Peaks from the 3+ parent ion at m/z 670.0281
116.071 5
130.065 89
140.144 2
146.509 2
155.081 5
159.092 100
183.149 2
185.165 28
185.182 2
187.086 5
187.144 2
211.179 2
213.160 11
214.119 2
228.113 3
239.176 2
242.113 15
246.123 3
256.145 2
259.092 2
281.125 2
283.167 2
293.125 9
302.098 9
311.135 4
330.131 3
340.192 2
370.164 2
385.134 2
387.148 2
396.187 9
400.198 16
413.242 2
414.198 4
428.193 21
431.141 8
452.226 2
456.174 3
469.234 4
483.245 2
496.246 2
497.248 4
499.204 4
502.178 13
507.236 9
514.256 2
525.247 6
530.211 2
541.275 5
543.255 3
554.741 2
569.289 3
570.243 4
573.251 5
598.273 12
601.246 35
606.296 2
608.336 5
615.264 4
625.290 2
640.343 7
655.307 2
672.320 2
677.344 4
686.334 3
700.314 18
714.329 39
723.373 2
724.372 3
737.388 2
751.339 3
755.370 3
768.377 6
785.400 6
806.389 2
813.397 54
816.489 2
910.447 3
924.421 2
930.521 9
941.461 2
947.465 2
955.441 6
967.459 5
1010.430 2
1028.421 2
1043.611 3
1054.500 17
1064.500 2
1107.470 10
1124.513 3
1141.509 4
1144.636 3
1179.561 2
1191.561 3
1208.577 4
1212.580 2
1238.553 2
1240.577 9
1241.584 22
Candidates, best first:
1. [+57.0215]-NSKYNSLTINNDITLLK	outside chance
2. NSK[+57.0215]YNSLTINNDITLLK	outside chance
The site of the modification is ambiguous.
Measured neutral mass: 2007.062 Da
Annotation for the first candidate: y3++ at 187.144; b8++ at 483.245; b6+ at 751.339; y7+ at 816.489; y8+ at 930.521; b8-H2O+ at 947.465; y9+ at 1043.611; y10+ at 1144.636

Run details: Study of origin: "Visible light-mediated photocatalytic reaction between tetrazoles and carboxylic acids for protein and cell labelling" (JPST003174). enzyme=trypsin. MS2 fragmentation method: HCD.